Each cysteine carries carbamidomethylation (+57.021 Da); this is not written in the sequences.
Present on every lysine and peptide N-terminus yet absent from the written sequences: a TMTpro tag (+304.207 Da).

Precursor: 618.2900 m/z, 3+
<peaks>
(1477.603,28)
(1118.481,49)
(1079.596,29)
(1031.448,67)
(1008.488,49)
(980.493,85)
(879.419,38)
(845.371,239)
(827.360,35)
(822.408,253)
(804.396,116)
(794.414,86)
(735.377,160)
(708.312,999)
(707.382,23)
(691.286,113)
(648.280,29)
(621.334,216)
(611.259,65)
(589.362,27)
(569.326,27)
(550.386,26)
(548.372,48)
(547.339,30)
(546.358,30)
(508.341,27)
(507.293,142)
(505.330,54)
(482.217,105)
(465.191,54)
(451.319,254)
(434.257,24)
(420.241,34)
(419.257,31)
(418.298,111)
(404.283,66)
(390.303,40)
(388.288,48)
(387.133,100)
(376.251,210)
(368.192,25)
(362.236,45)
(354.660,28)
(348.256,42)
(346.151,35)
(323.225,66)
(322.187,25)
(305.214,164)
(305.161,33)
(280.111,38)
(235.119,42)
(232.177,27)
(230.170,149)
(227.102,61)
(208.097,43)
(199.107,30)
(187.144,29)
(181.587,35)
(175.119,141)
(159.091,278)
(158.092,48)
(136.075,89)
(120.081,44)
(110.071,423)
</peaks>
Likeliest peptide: AMNNSWHPECFR [0.99]
Modified residues: only the fixed ones | Formula: C74[13C]7H118N22[15N]2O22S2 | Monoisotopic mass: 1851.8469 Da | Share of listed intensity explained: 75% | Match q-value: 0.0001 | Protein match: LIM and senescent cell antigen-like-containing domain protein 1 (Lims1, Q99JW4) | Taxon: Mus musculus | Precursor neutral mass: 1851.848 Da
Annotated peaks:
  708.312 y5
  110.071 immonium H
  159.091 immonium W
  822.408 b5
  845.371 y6
  621.334 b3
  376.251 b1
  305.214 cleaved tag
  735.377 b4
  507.293 b2
  175.119 y1
  804.396 b5-H2O
  691.286 y5-NH3
  482.217 y3
  387.133 int(PEC)
  794.414 a5
  980.493 a6
  1031.448 y7
  611.259 y4
  227.102 int(PE)
  465.191 y3-NH3
  1118.481 y8
  1008.488 b6
  158.092 y1-NH3
  120.081 immonium F
  235.119 int(HP)
  348.256 a1
  346.151 y5-NH3(2+)
  827.360 y6-H2O
  305.161 y2-NH3
  199.107 int(PE-CO)
  1477.603 y11
  354.660 y5(2+)
  322.187 y2
  707.382 a4

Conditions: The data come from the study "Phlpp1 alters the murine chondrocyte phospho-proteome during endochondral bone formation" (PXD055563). The analysed material came from Mus musculus. Proteins were digested with trypsin. Spectrometer: Orbitrap Fusion Lumos.